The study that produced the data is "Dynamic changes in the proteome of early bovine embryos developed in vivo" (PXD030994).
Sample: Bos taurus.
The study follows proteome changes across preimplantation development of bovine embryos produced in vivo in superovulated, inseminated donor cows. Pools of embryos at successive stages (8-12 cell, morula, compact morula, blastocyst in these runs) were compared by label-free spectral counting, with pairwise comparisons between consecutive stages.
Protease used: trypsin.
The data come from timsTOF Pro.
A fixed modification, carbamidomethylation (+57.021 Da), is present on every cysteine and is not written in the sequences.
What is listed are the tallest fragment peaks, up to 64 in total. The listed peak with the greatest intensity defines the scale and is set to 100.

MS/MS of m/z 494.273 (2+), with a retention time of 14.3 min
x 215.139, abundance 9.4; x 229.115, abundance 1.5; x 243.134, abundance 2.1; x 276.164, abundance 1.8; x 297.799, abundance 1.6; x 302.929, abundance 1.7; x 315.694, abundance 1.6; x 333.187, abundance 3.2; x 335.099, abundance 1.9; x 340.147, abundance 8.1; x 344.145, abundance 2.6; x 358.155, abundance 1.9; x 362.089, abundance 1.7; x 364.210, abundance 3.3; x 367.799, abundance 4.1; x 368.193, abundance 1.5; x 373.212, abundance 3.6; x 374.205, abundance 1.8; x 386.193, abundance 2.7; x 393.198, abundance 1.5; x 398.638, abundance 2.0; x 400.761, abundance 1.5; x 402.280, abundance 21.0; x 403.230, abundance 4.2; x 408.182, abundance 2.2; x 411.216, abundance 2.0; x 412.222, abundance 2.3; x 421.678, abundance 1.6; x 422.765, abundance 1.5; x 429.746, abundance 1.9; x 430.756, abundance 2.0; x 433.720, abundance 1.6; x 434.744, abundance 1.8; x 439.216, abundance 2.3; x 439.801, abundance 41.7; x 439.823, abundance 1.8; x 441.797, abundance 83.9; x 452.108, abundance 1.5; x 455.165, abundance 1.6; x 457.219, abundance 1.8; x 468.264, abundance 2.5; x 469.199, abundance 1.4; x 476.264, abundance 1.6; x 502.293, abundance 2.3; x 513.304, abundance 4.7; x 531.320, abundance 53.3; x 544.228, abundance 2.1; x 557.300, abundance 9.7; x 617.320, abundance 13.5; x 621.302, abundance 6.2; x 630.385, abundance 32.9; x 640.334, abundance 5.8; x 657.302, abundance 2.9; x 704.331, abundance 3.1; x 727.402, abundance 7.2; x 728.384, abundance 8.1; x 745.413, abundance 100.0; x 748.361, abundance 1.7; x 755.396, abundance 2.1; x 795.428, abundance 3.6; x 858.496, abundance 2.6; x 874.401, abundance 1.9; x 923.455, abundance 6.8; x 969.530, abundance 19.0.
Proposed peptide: EIDVEVRK
Posterior probability: 0.99
Other candidates: nothing close
Modified residues: none | Chemical formula: C42H74N12O15 | Calculated mass: 986.5397 Da | Cleavages seen: 5 of 7 | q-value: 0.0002 | Measured neutral mass: 986.531 Da | Order not shown by the fragments: V6-K8
Peak assignments: 402.280 is y3 | 531.320 is y4 | 630.385 is y5 | 315.694 is y5^2 | 745.413 is y6 | 373.212 is y6^2 | 858.496 is y7 | 429.746 is y7^2 | 243.134 is b2 | 358.155 is b3 | 457.219 is b4 | 513.304 is y4-H2O | 727.402 is y6-H2O | 728.384 is y6-NH3 | 364.210 is y6-H2O^2 | 340.147 is b3-H2O | 439.216 is b4-H2O | 412.222 is b7-H2O^2 | 215.139 is a2 | 229.115 is int(ID) | 344.145 is int(DVE)